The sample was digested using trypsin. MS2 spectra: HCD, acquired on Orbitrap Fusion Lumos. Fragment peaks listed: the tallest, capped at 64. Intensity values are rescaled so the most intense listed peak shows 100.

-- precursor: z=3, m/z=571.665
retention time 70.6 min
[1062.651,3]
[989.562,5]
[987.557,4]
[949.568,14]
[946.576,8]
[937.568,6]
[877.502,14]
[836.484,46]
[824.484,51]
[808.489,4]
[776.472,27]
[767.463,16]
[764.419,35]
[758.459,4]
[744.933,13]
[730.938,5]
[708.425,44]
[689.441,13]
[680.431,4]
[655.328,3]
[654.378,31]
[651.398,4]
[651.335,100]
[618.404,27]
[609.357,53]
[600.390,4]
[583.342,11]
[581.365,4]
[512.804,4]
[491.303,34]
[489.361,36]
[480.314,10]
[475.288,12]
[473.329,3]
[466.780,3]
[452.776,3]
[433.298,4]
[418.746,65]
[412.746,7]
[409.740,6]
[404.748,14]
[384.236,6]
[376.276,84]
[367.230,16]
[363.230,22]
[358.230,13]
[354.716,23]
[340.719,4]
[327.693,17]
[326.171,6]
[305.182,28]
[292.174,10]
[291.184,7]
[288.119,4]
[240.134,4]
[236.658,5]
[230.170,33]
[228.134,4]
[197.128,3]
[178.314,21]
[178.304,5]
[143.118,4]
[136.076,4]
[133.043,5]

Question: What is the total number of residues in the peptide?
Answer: Number of residues: 10.

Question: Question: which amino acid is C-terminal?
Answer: That is lysine (K).

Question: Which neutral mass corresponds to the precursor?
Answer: It is 1711.973 Da, since (m/z − 1.00728) × 3 gives that value.

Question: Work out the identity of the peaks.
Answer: imm(C(cam)) 133.043, internal VQ 228.134, tag ion 230.170, b3++ 305.182, y3++ 326.171, b4++ 354.716, b1 367.230, y1 376.276, b5-H2O++ 409.740, b5++ 418.746, b6-NH3++ 466.780, b6++ 475.288, b2 480.314, y2 491.303, a3 581.365, b3 609.357, y3 651.335, a4 680.431, b4 708.425, y4 764.419, a5 808.489, b5 836.484, y5 877.502, b6 949.568, y6-H2O 987.557, b7 1062.651

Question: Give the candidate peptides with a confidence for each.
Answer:
1. (+229.16)-HLEVQLLC(+57.02)DK(+229.16), probability 0.99
Probably mixed in: (+229.16)-QPQALGISAELK(+229.16)/3 at m/z 571.68, with y2 489.361, b3 583.342, y3 618.404, b4 654.378, y4 689.441, b5 767.463, y5 776.472, b6 824.484, b7 937.568, y7 946.576